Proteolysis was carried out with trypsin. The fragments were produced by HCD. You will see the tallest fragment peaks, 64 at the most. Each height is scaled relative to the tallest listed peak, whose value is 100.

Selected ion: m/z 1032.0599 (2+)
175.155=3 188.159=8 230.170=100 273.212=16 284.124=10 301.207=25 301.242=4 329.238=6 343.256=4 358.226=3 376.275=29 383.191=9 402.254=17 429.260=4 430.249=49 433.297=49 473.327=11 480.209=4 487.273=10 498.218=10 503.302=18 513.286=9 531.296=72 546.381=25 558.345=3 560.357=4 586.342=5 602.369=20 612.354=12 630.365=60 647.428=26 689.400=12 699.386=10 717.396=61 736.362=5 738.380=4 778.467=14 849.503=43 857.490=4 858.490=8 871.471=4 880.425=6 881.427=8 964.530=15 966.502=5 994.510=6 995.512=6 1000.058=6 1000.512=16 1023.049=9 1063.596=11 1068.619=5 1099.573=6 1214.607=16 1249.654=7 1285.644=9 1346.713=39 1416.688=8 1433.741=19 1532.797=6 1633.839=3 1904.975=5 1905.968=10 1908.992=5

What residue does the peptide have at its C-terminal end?
Lysine, i.e. K.

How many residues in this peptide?
Its length is 16 residues.

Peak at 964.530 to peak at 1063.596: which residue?
A difference of 99.066 is observed; it matches valine (V), residue mass 99.068.

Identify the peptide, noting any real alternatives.
(+229.16)-AETVSPGEVDAMTLGK(+229.16)
Confidence in the match: 0.99

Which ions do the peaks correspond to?
376.275: y1
433.297: y2
546.381: y3
647.428: y4
778.467: y5
849.503: y6
964.530: y7
1063.596: y8
1249.654: y10
1346.713: y11
1433.741: y12
301.207: b1
430.249: b2
531.296: b3
630.365: b4
717.396: b5
871.471: b7
1000.512: b8
1099.573: b9
1214.607: b10
1285.644: b11
1416.688: b12
513.286: b3-H2O
612.354: b4-H2O
699.386: b5-H2O
273.212: a1
402.254: a2
503.302: a3
602.369: a4
689.400: a5
1023.049: p-H2O 2+
284.124: internal PGE
383.191: internal PGEV
498.218: internal PGEVD
230.170: cleaved tag

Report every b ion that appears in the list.
b1, b2, b3, b4, b5, b7, b8, b9, b10, b11 and b12.

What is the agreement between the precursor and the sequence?
m/z calculated: 1032.0584. Resulting error: +1.5 ppm.